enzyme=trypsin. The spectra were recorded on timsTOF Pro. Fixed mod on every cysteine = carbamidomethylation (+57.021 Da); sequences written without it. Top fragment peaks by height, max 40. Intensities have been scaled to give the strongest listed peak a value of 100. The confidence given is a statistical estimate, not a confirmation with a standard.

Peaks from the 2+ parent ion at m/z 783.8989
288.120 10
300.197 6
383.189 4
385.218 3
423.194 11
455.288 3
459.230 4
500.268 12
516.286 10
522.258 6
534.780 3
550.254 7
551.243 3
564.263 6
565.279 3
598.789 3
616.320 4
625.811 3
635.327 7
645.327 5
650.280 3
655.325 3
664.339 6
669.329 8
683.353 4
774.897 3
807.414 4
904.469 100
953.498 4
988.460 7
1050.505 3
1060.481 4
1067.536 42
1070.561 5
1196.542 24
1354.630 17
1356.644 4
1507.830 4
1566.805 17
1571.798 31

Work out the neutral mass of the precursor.
The m/z less the proton mass (1.00728), all multiplied by 2, is 1565.783 Da.

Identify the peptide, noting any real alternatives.
- VLSAEYPQYLNNR	99%

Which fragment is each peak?
288.120,SAE internal
300.197,b3
500.268,b5
516.286,y4
598.789,y9^2
645.327,b6-H2O
774.897,p-H2O^2
807.414,y6
904.469,y7
1050.505,y8-NH3
1067.536,y8
1354.630,y11
1566.805,p